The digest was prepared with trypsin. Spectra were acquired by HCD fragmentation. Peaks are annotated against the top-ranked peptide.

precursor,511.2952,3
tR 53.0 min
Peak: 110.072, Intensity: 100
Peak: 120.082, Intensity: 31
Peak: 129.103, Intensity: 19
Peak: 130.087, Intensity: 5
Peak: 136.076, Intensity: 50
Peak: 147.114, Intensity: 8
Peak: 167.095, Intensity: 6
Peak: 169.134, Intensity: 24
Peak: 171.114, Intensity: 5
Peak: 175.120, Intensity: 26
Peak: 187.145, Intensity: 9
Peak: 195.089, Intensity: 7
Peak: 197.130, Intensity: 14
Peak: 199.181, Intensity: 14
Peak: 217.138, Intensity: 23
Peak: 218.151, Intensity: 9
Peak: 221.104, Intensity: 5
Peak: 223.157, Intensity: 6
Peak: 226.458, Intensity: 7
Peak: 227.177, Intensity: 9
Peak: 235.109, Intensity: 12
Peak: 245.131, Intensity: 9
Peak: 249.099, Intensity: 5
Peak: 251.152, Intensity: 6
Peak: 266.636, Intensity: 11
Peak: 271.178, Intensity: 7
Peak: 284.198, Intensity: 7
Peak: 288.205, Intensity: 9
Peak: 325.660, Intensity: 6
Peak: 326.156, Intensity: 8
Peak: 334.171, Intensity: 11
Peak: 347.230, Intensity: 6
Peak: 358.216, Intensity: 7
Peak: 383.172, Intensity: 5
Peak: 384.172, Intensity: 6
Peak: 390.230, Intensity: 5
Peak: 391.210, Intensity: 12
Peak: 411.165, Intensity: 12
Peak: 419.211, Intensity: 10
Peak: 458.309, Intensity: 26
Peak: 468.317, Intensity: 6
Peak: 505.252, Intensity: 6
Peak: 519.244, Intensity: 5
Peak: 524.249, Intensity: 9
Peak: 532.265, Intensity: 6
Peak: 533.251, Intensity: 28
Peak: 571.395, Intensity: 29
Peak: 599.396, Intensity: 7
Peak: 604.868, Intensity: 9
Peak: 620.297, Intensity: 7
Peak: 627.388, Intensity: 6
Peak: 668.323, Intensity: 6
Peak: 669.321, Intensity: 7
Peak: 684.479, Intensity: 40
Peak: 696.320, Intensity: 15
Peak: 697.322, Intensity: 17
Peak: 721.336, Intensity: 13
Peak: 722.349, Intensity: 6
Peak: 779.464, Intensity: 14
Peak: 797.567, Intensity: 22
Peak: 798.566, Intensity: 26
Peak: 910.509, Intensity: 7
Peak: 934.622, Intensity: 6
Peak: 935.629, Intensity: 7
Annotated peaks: 147.11 y1; 218.15 y2; 167.10 y3^2; 519.24 y5; 620.30 y6; 721.34 y7; 599.40 b5; 129.10 y1-H2O; 130.09 y1-NH3; 532.27 y10-NH3^2; 169.13 b3-H2O^2; 120.08 F immonium
Candidate peptides:
1) LKLPFLVTTADDAK (0.90)
Modified residues: none; Formula: C71H118N16O21; Calculated mass: 1530.8657 Da; Backbone bonds with an ion: 7 of 13; Precursor neutral mass: 1530.864 Da; Order not fixed by the main ion series: L1-F5, L6-V7, A10-D11